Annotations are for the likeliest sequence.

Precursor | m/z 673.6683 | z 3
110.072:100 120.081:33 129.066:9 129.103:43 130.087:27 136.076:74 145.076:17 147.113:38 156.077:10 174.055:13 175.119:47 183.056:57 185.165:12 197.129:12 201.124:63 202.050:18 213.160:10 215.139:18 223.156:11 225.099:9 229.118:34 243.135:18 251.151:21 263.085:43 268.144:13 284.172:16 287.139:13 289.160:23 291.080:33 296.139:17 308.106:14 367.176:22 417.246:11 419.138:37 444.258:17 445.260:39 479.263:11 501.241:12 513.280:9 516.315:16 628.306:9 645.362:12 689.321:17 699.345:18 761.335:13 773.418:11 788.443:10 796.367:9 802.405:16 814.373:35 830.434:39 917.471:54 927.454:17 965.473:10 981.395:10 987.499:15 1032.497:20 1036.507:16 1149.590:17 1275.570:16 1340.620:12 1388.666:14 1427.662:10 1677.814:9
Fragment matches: 175.119 [y1+], 417.246 [y3+], 516.315 [y4+], 645.362 [y5+], 773.418 [y7+], 830.434 [y8+], 917.471 [y9+], 1032.497 [y10+], 1340.620 [y13+], 1427.662 [y14+], 229.118 [b2+], 479.263 [b4+], 987.499 [b9+], 287.139 [y2-NH3+], 201.124 [a2+], 110.072 [imm H]
First choice: DLLHLSHGNN[+0.9840]SGGAEVLER
ID confidence: 98%
Competing matches: none
Mods: deamidation on N10
Molecular formula: C84H135N27O31
Mass error: +0.7 ppm
Bond coverage: 12 of 18

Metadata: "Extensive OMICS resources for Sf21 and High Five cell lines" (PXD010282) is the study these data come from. The study covers Spodoptera frugiperda and Trichoplusia ni. The sample: strain: Sf21; material: cells; extract: tryptic peptides, high pH reversed-phase prefractionated; method: MaxQuant Andromeda peak list, HCD FTMS. Cleaved with trypsin. The peak lists were processed by MaxQuant, which moves fragments of known charge to their 1+ m/z.